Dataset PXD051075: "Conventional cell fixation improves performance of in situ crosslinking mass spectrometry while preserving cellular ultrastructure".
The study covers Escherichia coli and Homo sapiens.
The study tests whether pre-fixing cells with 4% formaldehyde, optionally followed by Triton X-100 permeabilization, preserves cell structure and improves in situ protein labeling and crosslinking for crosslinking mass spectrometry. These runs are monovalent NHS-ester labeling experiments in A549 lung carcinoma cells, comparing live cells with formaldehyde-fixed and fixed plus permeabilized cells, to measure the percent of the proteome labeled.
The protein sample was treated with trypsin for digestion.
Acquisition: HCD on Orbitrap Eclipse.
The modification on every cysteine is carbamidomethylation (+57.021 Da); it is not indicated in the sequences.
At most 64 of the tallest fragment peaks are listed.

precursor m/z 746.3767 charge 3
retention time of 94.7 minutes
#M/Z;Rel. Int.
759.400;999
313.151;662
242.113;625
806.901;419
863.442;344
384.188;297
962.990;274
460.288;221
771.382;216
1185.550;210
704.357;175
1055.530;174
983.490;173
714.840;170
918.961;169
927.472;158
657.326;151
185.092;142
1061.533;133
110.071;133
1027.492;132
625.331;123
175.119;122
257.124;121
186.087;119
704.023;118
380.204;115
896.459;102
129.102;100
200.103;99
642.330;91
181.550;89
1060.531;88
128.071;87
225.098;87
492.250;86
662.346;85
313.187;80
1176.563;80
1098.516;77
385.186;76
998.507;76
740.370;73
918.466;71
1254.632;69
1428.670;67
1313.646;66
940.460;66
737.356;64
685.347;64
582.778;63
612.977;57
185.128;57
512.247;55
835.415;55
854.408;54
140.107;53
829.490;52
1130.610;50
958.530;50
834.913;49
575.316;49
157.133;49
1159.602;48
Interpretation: AGGAAQLALDK[+56.0262]SDSHPSDALTR
Reliability: very likely, 90%
Modified residues: propionylation on K11
Chemical formula: C93H153N29O35
Precursor error: -0.1 ppm
Share of listed intensity explained: 33%
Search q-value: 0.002
Source protein: Very long-chain specific acyl-CoA dehydrogenase, mitochondrial (ACADVL, P49748)
Position in protein: 41-62
Species: Homo sapiens
Neutral mass: 2236.108 Da
Cleavage: one end was not made by the enzyme
Residues whose order the peaks leave open: A1-G3, A5-L7, A8-K11, A19-T21
Assignments:
759.400 y7
460.288 y4
1185.550 y11
983.490 y9
110.071 H immonium
175.119 y1
257.124 b4
186.087 b3
380.204 y7²⁺
896.459 y8
200.103 internal-GAA
492.250 y9²⁺
662.346 y6
313.187 internal-AQL
1098.516 y10
740.370 parent-H2O³⁺
1254.632 b13
835.415 y15²⁺ 13C
834.913 y15²⁺
575.316 y5